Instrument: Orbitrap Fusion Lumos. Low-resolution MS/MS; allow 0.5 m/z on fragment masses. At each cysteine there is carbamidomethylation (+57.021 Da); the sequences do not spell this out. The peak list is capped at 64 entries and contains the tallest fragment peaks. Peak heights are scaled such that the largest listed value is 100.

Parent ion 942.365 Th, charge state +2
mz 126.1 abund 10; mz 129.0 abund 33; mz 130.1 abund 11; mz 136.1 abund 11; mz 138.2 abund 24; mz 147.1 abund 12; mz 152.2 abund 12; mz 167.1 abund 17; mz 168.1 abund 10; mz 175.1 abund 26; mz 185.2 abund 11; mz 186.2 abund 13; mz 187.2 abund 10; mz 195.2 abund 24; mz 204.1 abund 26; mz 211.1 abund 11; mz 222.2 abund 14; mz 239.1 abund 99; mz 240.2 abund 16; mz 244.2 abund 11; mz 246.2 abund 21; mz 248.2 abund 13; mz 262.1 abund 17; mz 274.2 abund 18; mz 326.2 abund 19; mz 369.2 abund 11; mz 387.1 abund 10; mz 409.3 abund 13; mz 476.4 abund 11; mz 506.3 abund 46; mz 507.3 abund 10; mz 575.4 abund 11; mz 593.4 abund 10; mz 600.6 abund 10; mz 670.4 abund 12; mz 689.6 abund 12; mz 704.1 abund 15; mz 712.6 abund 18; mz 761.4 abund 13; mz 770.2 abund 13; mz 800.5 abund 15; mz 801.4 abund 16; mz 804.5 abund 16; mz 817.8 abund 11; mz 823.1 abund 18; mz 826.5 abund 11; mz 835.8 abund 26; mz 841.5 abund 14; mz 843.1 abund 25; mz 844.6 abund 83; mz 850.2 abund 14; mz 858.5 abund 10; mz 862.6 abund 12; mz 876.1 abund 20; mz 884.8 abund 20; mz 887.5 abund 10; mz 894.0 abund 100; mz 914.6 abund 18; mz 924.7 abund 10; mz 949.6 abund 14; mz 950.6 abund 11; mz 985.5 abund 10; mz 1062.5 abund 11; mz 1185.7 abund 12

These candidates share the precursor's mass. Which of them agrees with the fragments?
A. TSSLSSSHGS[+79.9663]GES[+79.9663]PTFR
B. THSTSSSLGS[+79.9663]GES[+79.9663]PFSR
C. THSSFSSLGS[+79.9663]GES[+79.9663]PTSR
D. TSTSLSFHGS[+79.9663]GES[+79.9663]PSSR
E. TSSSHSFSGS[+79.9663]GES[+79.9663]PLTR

Answer: B

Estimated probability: 95%
Ion assignments: 175.1 = y1; 262.1 = y2; 409.3 = y3; 506.3 = y4; 239.1 = b2; 326.2 = b3; 801.4 = b8; 858.5 = b9; 244.2 = y2-H2O; 761.4 = y7-H3PO4; 593.4 = y11-H3PO4++; 211.1 = a2; 507.3 = y4 iso1